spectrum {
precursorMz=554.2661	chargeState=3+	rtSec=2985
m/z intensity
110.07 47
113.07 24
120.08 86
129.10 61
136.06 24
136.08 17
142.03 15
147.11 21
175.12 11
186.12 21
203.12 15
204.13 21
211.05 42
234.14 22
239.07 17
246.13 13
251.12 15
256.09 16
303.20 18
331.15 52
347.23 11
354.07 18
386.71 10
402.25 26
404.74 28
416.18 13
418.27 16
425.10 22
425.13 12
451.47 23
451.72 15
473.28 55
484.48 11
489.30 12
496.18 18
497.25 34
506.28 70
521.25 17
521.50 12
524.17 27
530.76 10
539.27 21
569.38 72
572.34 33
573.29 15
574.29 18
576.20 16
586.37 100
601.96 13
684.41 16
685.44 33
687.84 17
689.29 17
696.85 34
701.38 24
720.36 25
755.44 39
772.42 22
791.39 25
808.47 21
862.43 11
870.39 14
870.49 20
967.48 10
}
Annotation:
immonium F	120.08
y1-H2O	129.10
y1	147.11
y2	234.14
y3	347.23
y8-H3PO4²⁺	386.71
y4	418.27
y5	489.30
y6-H3PO4	572.34
b5	573.29
y7-H3PO4	701.38
b6	720.36
y8-H3PO4	772.42
b7	791.39
b8	862.43
y8	870.39
Interpretation: IKDTDFAAET(ph)AALSK
Reliability: 0.99
Modified residues: phosphorylation on T10
Elemental formula: C69H114N17O28P
Monoisotopic mass: 1659.7757 Da
Precursor mass error: +0.5 ppm
Source protein: B-type flagellin (fliC, P72151)
Protein positions: 447-461
Protein's organism: Pseudomonas aeruginosa

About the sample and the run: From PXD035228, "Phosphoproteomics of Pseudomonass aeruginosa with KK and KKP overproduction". Species of origin: Pseudomonas aeruginosa PAO1. Conditions of this sample: strain: PAO1; genotype: overexpression of pfkA-pfkB-pfpC (KKP) from pHERD20T; treatment: L-arabinose induction; medium: LB with ampicillin. Enzymatic digestion was performed using trypsin. Fragmentation: HCD; instrument: Q Exactive HF.